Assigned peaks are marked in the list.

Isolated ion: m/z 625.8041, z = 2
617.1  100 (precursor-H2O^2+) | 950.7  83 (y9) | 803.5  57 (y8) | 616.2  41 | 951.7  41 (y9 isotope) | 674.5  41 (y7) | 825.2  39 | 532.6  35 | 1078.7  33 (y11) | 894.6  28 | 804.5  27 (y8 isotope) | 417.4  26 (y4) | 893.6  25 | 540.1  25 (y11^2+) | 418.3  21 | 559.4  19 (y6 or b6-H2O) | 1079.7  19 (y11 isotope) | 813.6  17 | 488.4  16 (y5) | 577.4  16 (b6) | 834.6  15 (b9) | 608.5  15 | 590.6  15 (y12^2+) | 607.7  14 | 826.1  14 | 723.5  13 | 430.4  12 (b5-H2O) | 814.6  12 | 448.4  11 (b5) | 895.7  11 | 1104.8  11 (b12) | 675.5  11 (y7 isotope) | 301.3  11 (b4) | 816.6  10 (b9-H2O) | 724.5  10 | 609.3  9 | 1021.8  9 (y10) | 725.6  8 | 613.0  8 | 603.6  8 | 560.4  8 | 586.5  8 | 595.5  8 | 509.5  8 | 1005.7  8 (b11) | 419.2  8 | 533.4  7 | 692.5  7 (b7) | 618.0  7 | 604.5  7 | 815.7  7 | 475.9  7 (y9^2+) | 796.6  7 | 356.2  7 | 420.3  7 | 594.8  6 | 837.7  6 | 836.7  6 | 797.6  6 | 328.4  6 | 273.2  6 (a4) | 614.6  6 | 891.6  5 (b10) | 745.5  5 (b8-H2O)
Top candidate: ATGAFEDAAGNVK (confidence 0.99)
PTMs: none
Calculated monoisotopic mass: 1249.5939 Da
Precursor error: -0.2 ppm
Matched intensity: 59%
Backbone bonds with an ion: 12 of 12
Observed mass: 1249.594 Da
Order not fixed by the main ion series: none

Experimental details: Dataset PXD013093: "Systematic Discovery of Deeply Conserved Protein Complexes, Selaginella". The specimen is from Selaginella moellendorffii. Sample details: run type: fraction series; material: green tissue; extract: native protein extract, size exclusion chromatography; fraction: SEC fraction 04. Enzymatic digestion was performed using trypsin. MS/MS acquired on Orbitrap Fusion Lumos. The fragment scans are low resolution (about ±0.5 m/z).